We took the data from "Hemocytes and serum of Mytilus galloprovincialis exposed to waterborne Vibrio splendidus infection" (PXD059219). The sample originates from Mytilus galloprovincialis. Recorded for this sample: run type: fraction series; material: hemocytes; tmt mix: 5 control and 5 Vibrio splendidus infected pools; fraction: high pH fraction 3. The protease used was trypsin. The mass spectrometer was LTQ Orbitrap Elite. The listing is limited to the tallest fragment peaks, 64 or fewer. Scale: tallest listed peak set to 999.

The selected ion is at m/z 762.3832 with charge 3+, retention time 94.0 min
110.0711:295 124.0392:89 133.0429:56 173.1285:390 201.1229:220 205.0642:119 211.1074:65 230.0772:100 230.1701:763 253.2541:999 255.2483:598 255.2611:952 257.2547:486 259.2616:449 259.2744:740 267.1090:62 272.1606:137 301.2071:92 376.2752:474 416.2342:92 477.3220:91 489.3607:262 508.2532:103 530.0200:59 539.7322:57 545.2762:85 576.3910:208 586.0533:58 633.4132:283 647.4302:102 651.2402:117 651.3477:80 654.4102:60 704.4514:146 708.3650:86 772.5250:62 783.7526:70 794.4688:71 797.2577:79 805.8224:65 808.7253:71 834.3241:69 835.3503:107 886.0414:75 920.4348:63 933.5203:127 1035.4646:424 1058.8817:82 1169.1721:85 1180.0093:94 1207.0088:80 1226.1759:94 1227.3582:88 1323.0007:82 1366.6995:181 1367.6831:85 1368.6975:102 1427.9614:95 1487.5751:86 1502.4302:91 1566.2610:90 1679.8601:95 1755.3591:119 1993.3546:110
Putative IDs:
#1 SIAIHEGPDDLGM(+15.99)GGDAGSLK(+229.16): 99%
Modifications: oxidation on M13 and a TMT 6/10/11-plex tag on K21 | Calculated mass: 2284.1208 Da | Intensity explained: 34% | Cleavages seen: 12 of 20 | Observed mass: 2284.128 Da
Peak labels: 110.07 -> Imm-H, 173.13 -> a2, 201.12 -> b2, 230.08 -> internal GGD, 230.17 -> tag ion, 272.16 -> b3, 376.28 -> y1, 489.36 -> y2, 576.39 -> y3, 633.41 -> y4, 651.35 -> b6, 704.45 -> y5, 708.37 -> b7, 920.43 -> b9, 933.52 -> y8, 1035.46 -> b10